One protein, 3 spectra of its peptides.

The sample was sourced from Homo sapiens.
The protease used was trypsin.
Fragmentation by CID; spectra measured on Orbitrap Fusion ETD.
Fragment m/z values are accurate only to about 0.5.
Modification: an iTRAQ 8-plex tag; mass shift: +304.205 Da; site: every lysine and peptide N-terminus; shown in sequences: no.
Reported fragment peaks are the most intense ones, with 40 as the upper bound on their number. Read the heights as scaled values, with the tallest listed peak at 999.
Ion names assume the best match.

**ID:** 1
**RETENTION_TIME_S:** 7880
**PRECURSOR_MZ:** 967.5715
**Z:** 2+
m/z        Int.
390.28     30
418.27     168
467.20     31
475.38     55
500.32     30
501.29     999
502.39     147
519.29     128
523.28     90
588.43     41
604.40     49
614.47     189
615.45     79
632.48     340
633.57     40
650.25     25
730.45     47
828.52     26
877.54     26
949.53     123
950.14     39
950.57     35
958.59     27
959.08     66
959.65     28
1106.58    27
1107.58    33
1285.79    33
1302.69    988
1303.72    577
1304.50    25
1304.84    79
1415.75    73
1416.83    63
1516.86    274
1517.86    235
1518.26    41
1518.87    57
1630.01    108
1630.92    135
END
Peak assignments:
730.45 → y6
877.54 → y7
1106.58 → y9
1302.69 → y11
1415.75 → y12
1516.86 → y13
418.27 → b1
519.29 → b2
632.48 → b3
828.52 → b5
1518.87 → b11
1285.79 → y11-NH3
501.29 → b2-H2O
614.47 → b3-H2O
1630.01 → b12-NH3
390.28 → a1
604.40 → a3
958.59 → prec-H2O++
502.39 → b2-H2O M+1
615.45 → b3-H2O M+1
633.57 → b3 M+1
1303.72 → y11 M+1
1416.83 → y12 M+1
1517.86 → y13 M+1
1630.92 → b12-NH3 M+1
Candidates:
1. ITIPVQTFSNLQIR (99%)

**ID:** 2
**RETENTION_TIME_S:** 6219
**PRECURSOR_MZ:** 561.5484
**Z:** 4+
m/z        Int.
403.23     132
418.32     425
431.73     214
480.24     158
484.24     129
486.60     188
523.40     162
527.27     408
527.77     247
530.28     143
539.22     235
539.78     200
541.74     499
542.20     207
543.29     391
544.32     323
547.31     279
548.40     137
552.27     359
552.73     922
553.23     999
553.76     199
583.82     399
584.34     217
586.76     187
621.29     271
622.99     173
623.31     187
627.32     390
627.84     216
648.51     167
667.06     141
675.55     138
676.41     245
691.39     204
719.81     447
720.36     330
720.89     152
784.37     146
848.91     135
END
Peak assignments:
621.29 → y5
527.27 → y6++
583.82 → y7++
627.32 → y8++
691.39 → y9++
719.81 → y10++
784.37 → y11++
848.91 → y12++
418.32 → b1
547.31 → b2
676.41 → b3
539.22 → b7++
548.40 → b2 M+1
Candidates:
1. LEEEGQSLKDEMAR (99%)

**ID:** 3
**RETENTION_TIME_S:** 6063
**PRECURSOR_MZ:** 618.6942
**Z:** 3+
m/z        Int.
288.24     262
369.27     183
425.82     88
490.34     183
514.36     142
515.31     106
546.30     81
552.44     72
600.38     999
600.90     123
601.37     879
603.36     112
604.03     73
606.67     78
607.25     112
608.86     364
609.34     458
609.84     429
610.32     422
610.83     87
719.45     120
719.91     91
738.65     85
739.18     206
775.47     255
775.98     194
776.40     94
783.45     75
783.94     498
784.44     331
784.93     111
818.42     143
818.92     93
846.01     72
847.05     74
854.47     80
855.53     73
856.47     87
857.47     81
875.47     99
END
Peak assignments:
288.24 → y2
546.30 → y4
875.47 → y7
369.27 → b1++
425.82 → b2++
490.34 → b3++
719.45 → b7++
783.94 → b8++
Candidates:
1. KIESLEEEIR (98%)

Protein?
Glial fibrillary acidic protein (GFAP, P14136).

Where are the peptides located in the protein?
KIESLEEEIR (189-198), LEEEGQSLKDEMAR (331-344), ITIPVQTFSNLQIR (377-390).

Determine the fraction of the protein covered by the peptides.
38 out of 432 residues (9%).